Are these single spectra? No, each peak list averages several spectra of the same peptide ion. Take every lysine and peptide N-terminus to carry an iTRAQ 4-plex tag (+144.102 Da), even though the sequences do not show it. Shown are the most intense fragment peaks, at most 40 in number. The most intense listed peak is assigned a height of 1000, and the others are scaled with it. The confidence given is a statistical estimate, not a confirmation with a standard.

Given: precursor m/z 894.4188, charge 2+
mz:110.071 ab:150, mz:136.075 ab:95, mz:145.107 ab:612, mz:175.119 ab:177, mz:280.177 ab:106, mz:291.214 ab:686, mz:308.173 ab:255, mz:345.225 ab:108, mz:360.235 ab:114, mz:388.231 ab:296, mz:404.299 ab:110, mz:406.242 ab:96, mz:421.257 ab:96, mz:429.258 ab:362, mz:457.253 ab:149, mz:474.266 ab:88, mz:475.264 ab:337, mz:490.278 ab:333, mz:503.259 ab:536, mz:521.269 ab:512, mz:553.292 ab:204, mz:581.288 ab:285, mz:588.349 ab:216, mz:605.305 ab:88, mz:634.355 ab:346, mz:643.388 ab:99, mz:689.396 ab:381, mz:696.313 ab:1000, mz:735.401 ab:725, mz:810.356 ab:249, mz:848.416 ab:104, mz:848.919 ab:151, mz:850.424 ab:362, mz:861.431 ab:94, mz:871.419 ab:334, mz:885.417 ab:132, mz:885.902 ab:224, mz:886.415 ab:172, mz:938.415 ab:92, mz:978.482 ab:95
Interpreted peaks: 291.214 y1+ | 406.242 y2+ | 521.269 y3+ | 634.355 y4+ | 850.424 y6+ | 978.482 y7+ | 696.313 b4+ | 810.356 b5+ | 938.415 b6+ | 388.231 y2-H2O+ | 503.259 y3-H2O+ | 885.417 prec-H2O++ | 885.902 prec-NH3++ | 145.107 tag ion | 886.415 prec-NH3++ M+1
Proposed peptides:
1. T(ph)EQLNQTDLDDK: very likely
Mods: phosphorylation on T1 | Formula: C65[13C]6H119N18[15N]2O31P | Cleavages seen: 7 of 11

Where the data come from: The sample was taken from Plasmodium falciparum. The fragmentation method was HCD.